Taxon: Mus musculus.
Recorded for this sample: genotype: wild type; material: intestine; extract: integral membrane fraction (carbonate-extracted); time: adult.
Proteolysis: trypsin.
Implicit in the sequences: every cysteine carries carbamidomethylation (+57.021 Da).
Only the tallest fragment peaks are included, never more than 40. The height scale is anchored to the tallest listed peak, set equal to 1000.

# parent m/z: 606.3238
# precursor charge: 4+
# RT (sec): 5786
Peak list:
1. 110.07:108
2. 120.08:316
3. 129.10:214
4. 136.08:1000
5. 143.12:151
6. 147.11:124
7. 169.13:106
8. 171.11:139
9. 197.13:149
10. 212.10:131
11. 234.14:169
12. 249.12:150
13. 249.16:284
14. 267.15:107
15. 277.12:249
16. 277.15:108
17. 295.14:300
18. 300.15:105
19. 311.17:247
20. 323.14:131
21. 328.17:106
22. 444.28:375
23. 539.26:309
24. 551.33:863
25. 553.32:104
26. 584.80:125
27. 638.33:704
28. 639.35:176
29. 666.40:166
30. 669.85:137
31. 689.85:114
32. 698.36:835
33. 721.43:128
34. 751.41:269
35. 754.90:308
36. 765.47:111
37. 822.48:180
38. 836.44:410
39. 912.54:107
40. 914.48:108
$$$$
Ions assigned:
- y1, 147.11
- y2, 234.14
- y4, 444.28
- y10(2+), 584.80
- y12(2+), 669.85
- y13(2+), 698.36
- y14(2+), 754.90
- y15(2+), 836.44
- b2, 197.13
- b3, 328.17
- b5, 539.26
- b6, 638.33
- b7, 751.41
- b8, 914.48
- y1-18, 129.10
- y13-17(2+), 689.85
- a2, 169.13
- internal-IG-28, 143.12
- internal-IG, 171.11
- internal-PN, 212.10
- internal-IY-28, 249.16
- internal-IY, 277.15
- internal-PNV, 311.17
- Imm-H, 110.07
- Imm-Y, 136.08
Candidate sequences:
1. PVMPNVIYIGGINCHQGKPLSK | 99%
Modified residues: only the fixed ones
Calculated monoisotopic mass: 2421.2661 Da
Explained intensity: 68%
Bond coverage: 12 of 21
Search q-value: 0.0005
Protein: UDP-glucuronosyltransferase 1A7 (Ugt1a7, Q6ZQM8)
Position in protein: 265-286
Residues whose order the peaks leave open: P1-V2, P4-N5, G11-I12, N13-K18, P19-L20